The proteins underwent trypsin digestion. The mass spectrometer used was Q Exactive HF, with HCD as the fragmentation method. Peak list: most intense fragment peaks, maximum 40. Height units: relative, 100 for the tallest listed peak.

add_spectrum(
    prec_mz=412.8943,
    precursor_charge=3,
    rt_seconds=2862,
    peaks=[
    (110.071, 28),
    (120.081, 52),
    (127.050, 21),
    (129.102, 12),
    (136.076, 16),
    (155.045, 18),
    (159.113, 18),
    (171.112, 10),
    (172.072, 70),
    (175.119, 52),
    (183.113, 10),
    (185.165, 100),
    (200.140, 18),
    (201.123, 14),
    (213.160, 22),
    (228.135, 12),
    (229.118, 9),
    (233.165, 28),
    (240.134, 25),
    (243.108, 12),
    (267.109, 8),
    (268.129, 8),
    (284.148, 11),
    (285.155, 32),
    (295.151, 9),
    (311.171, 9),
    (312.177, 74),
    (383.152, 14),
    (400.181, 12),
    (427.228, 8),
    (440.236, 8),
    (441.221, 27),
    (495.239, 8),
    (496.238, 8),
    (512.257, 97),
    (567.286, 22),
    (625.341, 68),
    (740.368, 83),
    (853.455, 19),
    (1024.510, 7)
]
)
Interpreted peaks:
110.071: immonium H
171.112: int. LG
172.072: int. GN
175.119: y1
185.165: a2
200.140: int. NL-CO
201.123: int. LD-CO
213.160: b2
228.135: int. NL
229.118: int. LD
267.109: int. EH
285.155: int. LGN
295.151: y2-NH3
312.177: y2
400.181: int. GNLD
427.228: y7++
441.221: y3
512.257: y4
625.341: y5
740.368: y6
853.455: y7
1024.510: y9
Likeliest peptide: VLGNLDIAEHR
Estimated confidence: 99%
Other contenders: n/a
Modified residues: none
Backbone bonds with an ion: 8 of 10